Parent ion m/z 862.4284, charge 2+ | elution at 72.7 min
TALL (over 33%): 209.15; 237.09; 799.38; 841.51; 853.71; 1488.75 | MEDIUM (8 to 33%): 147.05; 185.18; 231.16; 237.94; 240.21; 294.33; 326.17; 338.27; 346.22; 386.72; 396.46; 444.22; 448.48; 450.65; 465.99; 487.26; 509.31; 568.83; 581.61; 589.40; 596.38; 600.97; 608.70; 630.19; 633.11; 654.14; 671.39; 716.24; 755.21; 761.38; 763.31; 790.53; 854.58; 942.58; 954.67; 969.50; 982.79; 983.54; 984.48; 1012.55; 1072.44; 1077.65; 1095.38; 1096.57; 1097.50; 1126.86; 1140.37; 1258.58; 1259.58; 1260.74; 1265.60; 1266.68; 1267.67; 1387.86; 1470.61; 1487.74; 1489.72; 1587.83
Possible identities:
#1 HVTQYINLC[+57.0215]AETFK | very high
PTMs: carbamidomethylation on C9
Protein match: Apolipoprotein B-100 (apoba, A0A8N7T7N7)
Protein positions: 773-786
Measured neutral mass: 1722.842 Da
Stretches of unproven order: H1-V2, I6-L8, C9-T12
Fragment annotation:
mz,ion
147.05,y1
209.15,a2
237.09,b2
294.33,y2
338.27,b3
630.19,y10 2+
755.21,y6
853.71,parent-H2O 2+
969.50,b8
1077.65,y9-H2O
1095.38,y9
1258.58,y10
1259.58,y10 isotope
1487.74,y12

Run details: Organism: Danio rerio. Sample conditions: material: extracellular vesicles. Proteins were proteolysed with trypsin. The mass spectrometer used was LTQ Orbitrap, with HCD as the fragmentation method. Expect fragment mass errors of up to 0.5 m/z.